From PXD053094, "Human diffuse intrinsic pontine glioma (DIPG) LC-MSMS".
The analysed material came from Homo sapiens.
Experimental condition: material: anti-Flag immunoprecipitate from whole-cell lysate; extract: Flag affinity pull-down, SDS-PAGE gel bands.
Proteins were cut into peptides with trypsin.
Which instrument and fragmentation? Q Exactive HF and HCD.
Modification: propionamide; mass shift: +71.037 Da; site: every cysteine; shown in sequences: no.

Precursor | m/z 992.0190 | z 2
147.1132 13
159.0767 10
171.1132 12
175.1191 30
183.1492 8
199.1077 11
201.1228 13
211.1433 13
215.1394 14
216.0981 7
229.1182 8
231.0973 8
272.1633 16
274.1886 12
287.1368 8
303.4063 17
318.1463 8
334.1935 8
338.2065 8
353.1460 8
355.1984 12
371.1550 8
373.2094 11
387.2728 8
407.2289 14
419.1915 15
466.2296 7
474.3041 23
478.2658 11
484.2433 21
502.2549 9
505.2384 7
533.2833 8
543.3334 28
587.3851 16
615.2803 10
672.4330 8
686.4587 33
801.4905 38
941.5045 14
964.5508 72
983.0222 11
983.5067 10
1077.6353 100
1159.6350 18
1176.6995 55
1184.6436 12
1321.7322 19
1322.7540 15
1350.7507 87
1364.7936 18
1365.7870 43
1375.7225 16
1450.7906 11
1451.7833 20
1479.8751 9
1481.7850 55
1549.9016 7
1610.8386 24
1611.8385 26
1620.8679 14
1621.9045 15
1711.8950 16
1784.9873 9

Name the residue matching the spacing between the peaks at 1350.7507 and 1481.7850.
Peak-to-peak difference 131.0343; matches methionine (M), residue mass 131.0405.

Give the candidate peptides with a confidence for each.
#1 SALTEMCVLYDVLSIVR	confident

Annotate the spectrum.
y9 (1077.6353) | y11 (1350.7507) | y8 (964.5508) | y12 (1481.7850) | y10 (1176.6995) | y7 (801.4905) | y6 (686.4587) | y1 (175.1191) | y13 13C (1611.8385) | y13 (1610.8386) | y4 (474.3041) | b5-H2O (484.2433) | y5 (587.3851) | y14 (1711.8950) | b3 (272.1633) | LT internal (215.1394) | LS internal (201.1228) | y2 (274.1886) | b4-H2O (355.1984) | b4 (373.2094) | prec-H2O^2 (983.0222) | b6-H2O (615.2803) | b2 (159.0767) | prec-NH3^2 (983.5067) | b5 (502.2549) | TE internal (231.0973) | y3 (387.2728)